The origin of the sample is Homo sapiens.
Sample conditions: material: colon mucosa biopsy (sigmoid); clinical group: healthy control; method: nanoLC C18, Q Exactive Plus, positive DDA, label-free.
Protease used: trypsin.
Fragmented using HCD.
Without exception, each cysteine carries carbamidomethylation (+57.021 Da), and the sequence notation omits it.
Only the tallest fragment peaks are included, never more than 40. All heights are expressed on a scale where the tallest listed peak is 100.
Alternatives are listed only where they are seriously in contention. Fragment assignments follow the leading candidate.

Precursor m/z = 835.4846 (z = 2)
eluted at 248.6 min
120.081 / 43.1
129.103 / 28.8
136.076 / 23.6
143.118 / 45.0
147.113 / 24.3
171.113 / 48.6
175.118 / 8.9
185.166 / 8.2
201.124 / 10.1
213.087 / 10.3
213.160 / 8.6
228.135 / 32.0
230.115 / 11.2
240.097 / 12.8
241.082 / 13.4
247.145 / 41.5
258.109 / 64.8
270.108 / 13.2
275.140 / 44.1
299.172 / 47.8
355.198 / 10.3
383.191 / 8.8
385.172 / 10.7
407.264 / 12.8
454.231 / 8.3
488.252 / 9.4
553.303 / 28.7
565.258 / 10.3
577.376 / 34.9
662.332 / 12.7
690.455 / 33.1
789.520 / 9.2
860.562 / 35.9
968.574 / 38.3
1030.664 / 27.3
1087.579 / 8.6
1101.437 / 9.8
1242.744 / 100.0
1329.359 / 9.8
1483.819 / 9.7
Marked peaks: 147.11 -> y1, 407.26 -> y3, 577.38 -> y5, 690.46 -> y6, 789.52 -> y7, 860.56 -> y8, 1030.66 -> y10, 1242.74 -> y12, 171.11 -> b2, 299.17 -> b3, 129.10 -> y1-H2O, 143.12 -> a2, 185.17 -> int. VL-CO, 213.09 -> int. PD, 213.16 -> int. VL, 228.14 -> int. VQ, 230.12 -> int. QQ[Deamidated]-CO, 258.11 -> int. QQ[Deamidated], 270.11 -> int. PDG, 383.19 -> int. PDGL, 454.23 -> int. VQQ[Deamidated]P, 553.30 -> int. PDGLAV, 120.08 -> imm. F
Suggested sequence: AVQQ[Deamidated]PDGLAVLGIFLK
Match confidence: 80%
Close rivals: AVQQPDGLAVLGIFLK isolated at M+1, 15%
The 1 Da shift has two readings: isotope or deamidation.
Protein: Carbonic anhydrase 2 (CA2, P00918)
Residues: 133-148
Species: Homo sapiens
Measured neutral mass: 1668.955 Da